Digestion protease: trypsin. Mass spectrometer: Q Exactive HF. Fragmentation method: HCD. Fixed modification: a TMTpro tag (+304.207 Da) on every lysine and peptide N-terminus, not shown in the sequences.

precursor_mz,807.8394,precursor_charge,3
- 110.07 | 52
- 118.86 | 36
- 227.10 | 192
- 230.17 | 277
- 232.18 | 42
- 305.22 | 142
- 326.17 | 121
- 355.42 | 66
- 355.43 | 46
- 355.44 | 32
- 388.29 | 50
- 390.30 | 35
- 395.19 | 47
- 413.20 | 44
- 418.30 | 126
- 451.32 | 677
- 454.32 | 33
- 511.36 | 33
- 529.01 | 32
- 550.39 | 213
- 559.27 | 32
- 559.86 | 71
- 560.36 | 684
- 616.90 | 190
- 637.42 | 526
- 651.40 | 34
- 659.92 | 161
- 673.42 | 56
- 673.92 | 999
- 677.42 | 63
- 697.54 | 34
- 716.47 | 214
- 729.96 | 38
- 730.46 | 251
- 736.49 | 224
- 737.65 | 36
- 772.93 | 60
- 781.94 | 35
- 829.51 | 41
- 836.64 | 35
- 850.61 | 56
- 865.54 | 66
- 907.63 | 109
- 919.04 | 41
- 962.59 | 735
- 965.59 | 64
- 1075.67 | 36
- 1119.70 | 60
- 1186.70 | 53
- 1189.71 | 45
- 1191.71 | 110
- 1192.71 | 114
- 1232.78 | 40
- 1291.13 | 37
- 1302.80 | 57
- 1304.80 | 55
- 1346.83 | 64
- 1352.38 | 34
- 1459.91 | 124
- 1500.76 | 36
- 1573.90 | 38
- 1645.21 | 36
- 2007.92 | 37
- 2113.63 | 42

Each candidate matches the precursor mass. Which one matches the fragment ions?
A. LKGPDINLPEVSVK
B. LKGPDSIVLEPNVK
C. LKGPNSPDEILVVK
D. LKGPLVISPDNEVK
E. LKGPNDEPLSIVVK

Option: A; peptide: LKGPDINLPEVSVK. Per candidate, the matched b and y ions number 21 for A, 9 for B, 10 for C, 6 for D and 7 for E.

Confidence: 0.99
Fragment assignments: 451.32 y_1+ | 550.39 y_2+ | 637.42 y_3+ | 736.49 y_4+ | 865.54 y_5+ | 962.59 y_6+ | 1075.67 y_7+ | 1189.71 y_8+ | 1302.80 y_9+ | 418.30 b_1+ | 850.61 b_2+ | 907.63 b_3+ | 454.32 b_3++ | 1119.70 b_5+ | 560.36 b_5++ | 1232.78 b_6+ | 616.90 b_6++ | 1346.83 b_7+ | 673.92 b_7++ | 1459.91 b_8+ | 730.46 b_8++ | 390.30 a_1+ | 227.10 internal PE | 326.17 internal PDI | 413.20 internal PEVS | 305.22 whole tag